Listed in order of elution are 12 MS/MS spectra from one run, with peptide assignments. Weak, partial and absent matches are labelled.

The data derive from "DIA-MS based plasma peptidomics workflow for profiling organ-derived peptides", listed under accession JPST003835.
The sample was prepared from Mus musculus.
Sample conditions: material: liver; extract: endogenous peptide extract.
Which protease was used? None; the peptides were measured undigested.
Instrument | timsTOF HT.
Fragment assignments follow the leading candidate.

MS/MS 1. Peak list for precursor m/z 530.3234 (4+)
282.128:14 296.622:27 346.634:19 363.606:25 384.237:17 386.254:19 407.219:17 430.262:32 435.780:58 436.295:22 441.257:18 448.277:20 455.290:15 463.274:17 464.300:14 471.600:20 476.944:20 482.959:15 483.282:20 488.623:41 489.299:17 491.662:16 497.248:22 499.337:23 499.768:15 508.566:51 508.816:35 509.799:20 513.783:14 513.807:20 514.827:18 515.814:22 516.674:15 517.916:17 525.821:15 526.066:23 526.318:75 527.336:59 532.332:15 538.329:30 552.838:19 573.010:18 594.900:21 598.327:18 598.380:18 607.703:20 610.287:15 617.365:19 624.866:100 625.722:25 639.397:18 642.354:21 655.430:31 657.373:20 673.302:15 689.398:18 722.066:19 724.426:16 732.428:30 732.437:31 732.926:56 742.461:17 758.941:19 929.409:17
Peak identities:
y9²⁺ 514.827
y11²⁺ 624.866
y13²⁺ 732.428
y13³⁺ 488.623
y17³⁺ 625.722
y18⁴⁺ 508.566
b5 527.336
b6 655.430
b7 742.461
b8²⁺ 435.780
b9²⁺ 464.300
y6-NH3 657.373
b9-H2O²⁺ 455.290
a5 499.337
p-H2O⁴⁺ 525.821
p-NH3⁴⁺ 526.066
y18⁴⁺ iso1 508.816
Top candidate: SRGIIKSKGYILQAKRRGS 90%
Mods: none | Formula: C92H164N32O25 | Calculated mass: 2117.2545 Da | Precursor mass error: +4.7 ppm | Species: Mus musculus | Neutral mass: 2117.264 Da

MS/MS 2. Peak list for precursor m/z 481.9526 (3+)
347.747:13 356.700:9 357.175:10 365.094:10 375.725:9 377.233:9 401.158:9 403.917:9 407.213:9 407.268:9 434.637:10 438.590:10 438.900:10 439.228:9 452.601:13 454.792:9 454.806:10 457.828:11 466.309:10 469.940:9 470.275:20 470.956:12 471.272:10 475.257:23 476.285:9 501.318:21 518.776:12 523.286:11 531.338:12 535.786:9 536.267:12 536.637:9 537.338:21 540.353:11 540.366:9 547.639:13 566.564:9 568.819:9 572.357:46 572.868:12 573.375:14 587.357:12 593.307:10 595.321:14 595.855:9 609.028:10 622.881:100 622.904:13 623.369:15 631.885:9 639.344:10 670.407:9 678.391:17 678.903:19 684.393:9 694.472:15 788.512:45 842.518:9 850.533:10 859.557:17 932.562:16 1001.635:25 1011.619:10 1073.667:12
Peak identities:
y6 788.512
y7 859.557
y9 1001.635
y9²⁺ 501.318
y11²⁺ 572.357
y12²⁺ 622.881
y13-NH3²⁺ 678.391
Top candidate: AQTAAAAAPRIKKF 90%
Mods: none | Formula: C65H110N20O17 | Calculated mass: 1442.8358 Da | Precursor mass error: +0.1 ppm | Species: Mus musculus | Neutral mass: 1442.836 Da

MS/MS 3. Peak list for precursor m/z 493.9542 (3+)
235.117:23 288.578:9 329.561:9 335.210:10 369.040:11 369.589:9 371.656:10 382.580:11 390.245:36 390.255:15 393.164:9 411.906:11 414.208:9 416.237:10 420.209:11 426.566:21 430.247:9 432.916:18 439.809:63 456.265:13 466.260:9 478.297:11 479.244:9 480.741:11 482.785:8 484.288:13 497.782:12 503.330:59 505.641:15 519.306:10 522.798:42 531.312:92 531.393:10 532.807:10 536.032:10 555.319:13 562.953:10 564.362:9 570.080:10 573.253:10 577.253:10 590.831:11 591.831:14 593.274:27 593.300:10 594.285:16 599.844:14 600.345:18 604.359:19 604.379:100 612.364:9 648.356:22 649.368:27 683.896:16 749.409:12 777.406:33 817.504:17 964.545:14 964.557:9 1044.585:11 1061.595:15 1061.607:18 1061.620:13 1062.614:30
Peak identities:
y3 390.245
y4 503.330
y5 604.379
y7 817.504
y8 964.557
y8²⁺ 482.785
y9 1061.607
y9²⁺ 531.312
y10²⁺ 599.844
y11²⁺ 648.356
y12²⁺ 683.896
b7 777.406
y9-NH3 1044.585
y9-NH3²⁺ 522.798
y10-H2O²⁺ 590.831
a7 749.409
internal PH 235.117
internal PHPF 479.244
y10²⁺ iso1 600.345
Top candidate: LAPHPFNVTISKR 99%
Mods: none | Formula: C68H110N20O17 | Calculated mass: 1478.8358 Da | Precursor mass error: +3.4 ppm | Species: Mus musculus | Neutral mass: 1478.841 Da

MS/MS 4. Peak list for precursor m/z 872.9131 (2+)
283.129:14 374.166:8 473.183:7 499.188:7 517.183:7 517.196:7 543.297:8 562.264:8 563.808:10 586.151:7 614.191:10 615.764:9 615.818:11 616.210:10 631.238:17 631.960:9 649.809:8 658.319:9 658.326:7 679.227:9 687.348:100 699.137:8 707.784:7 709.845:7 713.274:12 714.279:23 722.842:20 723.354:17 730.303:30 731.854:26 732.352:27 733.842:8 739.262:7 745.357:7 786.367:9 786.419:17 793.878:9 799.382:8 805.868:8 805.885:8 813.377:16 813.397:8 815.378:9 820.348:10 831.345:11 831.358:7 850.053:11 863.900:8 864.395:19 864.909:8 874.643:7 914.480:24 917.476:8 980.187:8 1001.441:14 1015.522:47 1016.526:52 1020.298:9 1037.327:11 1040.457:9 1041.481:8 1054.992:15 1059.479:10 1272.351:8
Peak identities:
y2 283.129
y5 687.348
y6 786.419
y7 914.480
y8 1015.522
y13²⁺ 793.878
b5 517.183
b6 631.238
b7 730.303
b8 831.345
b12²⁺ 658.319
b13²⁺ 731.854
b14²⁺ 813.377
b5-H2O 499.188
b7-NH3 713.274
b10-H2O 1040.457
b12-NH3²⁺ 649.809
b13-H2O²⁺ 722.842
p-H2O²⁺ 863.900
p-NH3²⁺ 864.395
b13²⁺ iso1 732.352
y8 iso1 1016.526
Top candidate: SANEDNVTQVRTFYT 99%
Mods: none | Formula: C74H113N21O28 | Calculated mass: 1743.8064 Da | Precursor mass error: +3.0 ppm | Species: Mus musculus | Neutral mass: 1743.812 Da

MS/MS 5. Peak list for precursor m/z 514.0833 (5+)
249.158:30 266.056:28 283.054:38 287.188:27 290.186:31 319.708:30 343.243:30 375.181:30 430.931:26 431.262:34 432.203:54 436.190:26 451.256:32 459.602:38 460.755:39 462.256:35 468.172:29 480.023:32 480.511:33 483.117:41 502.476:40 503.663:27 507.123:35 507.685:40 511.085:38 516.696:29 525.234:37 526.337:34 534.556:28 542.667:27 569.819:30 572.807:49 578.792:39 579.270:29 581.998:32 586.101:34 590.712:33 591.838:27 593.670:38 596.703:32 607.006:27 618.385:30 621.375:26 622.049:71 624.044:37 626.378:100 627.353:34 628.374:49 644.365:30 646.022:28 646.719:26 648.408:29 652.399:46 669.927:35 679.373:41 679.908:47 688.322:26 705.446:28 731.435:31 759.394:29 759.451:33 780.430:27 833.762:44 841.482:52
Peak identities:
y12²⁺ 759.451
b3 375.181
b4 432.203
b5 579.270
Top candidate: RSMGFIGHYLDQKRLKQGLYR 90%
Mods: none | Formula: C115H184N36O29S | Calculated mass: 2565.3751 Da | Precursor mass error: +2.0 ppm | Species: Mus musculus | Neutral mass: 2565.380 Da

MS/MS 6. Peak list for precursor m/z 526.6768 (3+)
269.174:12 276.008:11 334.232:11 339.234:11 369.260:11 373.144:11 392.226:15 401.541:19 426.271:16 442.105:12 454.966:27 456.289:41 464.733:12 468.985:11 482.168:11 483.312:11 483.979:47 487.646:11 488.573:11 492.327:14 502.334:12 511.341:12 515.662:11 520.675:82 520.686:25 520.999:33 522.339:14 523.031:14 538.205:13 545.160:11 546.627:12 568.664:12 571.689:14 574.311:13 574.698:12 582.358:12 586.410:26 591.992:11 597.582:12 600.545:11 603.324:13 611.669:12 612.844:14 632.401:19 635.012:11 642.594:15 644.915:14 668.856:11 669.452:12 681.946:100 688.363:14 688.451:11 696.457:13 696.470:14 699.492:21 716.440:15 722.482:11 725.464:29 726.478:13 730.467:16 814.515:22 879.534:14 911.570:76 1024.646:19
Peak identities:
y5 586.410
y6 699.492
y7 814.515
y8 911.570
y8²⁺ 456.289
y9 1024.646
y12²⁺ 681.946
y12³⁺ 454.966
y13²⁺ 725.464
y13³⁺ 483.979
b6²⁺ 334.232
b8 879.534
b5-NH3²⁺ 269.174
p-H2O³⁺ 520.675
p-NH3³⁺ 520.999
internal SPKI 426.271
Top candidate: KSPKILPDILRKIG 99%
Mods: none | Formula: C73H132N20O18 | Calculated mass: 1577.0028 Da | Precursor mass error: +3.6 ppm | Species: Mus musculus | Neutral mass: 1577.009 Da

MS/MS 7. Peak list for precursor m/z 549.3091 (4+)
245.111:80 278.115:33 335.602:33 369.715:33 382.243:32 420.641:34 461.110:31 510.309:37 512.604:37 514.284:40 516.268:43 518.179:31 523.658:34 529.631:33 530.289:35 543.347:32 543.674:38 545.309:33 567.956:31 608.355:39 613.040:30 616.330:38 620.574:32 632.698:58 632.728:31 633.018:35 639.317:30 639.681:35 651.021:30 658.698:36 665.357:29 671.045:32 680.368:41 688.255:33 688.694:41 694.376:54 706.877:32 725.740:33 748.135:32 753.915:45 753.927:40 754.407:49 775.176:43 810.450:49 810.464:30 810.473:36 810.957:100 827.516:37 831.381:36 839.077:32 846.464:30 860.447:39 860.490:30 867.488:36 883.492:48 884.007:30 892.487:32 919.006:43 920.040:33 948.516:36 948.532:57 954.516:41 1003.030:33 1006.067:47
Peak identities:
y2 245.111
y7 860.447
y10²⁺ 616.330
y11²⁺ 680.368
y12²⁺ 753.915
y13²⁺ 810.450
y15²⁺ 948.532
y17³⁺ 694.376
Top candidate: LANYILFKGKWKKPFDPE 90%
Mods: none | Formula: C108H160N24O25 | Calculated mass: 2193.1986 Da | Precursor mass error: +3.9 ppm | Neutral mass: 2193.207 Da

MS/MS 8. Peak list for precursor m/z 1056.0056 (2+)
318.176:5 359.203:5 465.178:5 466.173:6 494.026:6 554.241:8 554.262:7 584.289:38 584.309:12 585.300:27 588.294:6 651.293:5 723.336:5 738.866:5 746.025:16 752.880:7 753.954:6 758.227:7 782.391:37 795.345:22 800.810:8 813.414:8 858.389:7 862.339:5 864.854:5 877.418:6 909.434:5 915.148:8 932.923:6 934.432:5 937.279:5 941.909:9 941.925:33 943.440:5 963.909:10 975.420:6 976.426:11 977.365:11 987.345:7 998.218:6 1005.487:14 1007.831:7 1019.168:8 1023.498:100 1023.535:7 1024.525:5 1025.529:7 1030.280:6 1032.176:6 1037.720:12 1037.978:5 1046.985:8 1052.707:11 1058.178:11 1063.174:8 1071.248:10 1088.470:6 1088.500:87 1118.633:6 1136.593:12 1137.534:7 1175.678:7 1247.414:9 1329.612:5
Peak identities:
y5 584.289
y7 782.391
y10 1023.498
y11 1136.593
b4 465.178
b8 862.339
b9 975.420
b10 1088.500
b13 1329.612
b17²⁺ 877.418
b18²⁺ 941.925
y10-H2O 1005.487
b18-H2O²⁺ 932.923
p-H2O²⁺ 1046.985
Top candidate: HDPDPNGELLPGSPTPEEPI 90%
Mods: none | Formula: C92H139N23O34 | Calculated mass: 2109.9855 Da | Precursor mass error: +5.3 ppm | Neutral mass: 2109.997 Da

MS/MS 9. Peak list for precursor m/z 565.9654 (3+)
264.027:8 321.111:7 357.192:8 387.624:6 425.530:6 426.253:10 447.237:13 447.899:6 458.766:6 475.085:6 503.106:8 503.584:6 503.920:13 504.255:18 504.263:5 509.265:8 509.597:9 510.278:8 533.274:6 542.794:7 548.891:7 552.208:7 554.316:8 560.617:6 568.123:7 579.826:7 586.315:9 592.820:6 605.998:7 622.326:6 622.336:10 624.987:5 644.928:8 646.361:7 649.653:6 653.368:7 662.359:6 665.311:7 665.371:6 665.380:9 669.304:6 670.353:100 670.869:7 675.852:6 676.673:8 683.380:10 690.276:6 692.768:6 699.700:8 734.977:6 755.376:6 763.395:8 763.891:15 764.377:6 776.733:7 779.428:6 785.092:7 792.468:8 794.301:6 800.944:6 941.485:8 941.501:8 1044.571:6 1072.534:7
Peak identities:
y5 665.380
y7 941.501
y8 1072.534
y9²⁺ 586.315
y11²⁺ 670.353
y11³⁺ 447.237
y12²⁺ 763.395
y12³⁺ 509.265
b3 357.192
b7 755.376
y12³⁺ iso1 509.597
Top candidate: GIWPAVMFEPQRKH 90%
Mods: none | Formula: C79H118N22O18S | Calculated mass: 1694.8715 Da | Precursor mass error: +1.7 ppm | Species: Mus musculus | Neutral mass: 1694.874 Da

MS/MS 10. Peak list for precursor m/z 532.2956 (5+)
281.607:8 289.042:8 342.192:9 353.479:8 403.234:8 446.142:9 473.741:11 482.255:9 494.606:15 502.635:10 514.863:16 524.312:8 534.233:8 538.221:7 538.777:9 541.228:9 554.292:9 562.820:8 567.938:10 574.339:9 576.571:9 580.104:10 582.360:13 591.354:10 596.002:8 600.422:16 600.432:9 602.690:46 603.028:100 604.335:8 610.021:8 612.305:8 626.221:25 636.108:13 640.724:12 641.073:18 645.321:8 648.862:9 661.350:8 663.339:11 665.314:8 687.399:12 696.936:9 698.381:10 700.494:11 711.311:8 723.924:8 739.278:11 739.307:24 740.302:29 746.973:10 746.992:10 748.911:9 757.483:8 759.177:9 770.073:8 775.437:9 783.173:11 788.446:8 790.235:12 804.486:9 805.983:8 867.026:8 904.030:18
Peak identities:
y5 600.422
y13²⁺ 746.973
y14²⁺ 804.486
y16³⁺ 602.690
b6 626.221
b7 739.307
a7 711.311
Top candidate: HGDNSDIIPTDTIKNTVHVLAKLR 90%
Mods: none | Formula: C115H193N35O37 | Calculated mass: 2656.4297 Da | Precursor mass error: +4.5 ppm | Species: Mus musculus | Neutral mass: 2656.442 Da

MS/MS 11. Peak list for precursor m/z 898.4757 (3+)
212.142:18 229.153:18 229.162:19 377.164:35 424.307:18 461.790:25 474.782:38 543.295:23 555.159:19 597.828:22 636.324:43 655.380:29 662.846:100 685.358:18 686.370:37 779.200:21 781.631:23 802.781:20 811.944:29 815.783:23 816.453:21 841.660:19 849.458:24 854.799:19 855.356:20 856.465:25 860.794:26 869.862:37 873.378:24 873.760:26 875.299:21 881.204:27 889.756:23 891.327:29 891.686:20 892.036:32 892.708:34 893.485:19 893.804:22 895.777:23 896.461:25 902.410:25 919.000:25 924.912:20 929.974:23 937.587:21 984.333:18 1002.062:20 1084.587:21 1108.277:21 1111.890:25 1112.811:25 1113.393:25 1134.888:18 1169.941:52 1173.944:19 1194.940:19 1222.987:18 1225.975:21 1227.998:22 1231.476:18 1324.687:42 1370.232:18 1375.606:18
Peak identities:
y3 377.164
y11 1324.687
y11²⁺ 662.846
b7 856.465
b9 1084.587
b11²⁺ 685.358
Top candidate: ATDWRLILDWVPYINGKFKKDD 60%
Neutral mass: 2692.405 Da

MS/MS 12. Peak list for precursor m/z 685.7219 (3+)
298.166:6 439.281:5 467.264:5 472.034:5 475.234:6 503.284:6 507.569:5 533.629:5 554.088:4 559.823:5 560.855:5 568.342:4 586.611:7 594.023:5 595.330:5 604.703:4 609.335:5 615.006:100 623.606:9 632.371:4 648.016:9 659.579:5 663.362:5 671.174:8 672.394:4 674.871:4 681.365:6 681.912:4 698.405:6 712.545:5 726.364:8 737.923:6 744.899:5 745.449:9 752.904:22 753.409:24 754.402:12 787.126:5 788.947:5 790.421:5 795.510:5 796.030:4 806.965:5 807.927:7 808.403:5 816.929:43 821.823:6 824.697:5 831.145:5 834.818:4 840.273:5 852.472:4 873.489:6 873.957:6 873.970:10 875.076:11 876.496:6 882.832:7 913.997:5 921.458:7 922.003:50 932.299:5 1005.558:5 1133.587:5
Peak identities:
y5 632.371
y6 745.449
y7 876.496
y13²⁺ 752.904
y14²⁺ 816.929
y15²⁺ 873.489
y16²⁺ 922.003
y16³⁺ 615.006
y14-H2O²⁺ 807.927
y14-NH3²⁺ 808.403
internal PLQGA 467.264
y13²⁺ iso1 753.409
Top candidate: IVPLQGAQMLQMLEKSLR 90%
Mods: none | Formula: C90H159N25O25S2 | Calculated mass: 2054.1380 Da | Precursor mass error: +2.8 ppm | Species: Mus musculus | Neutral mass: 2054.144 Da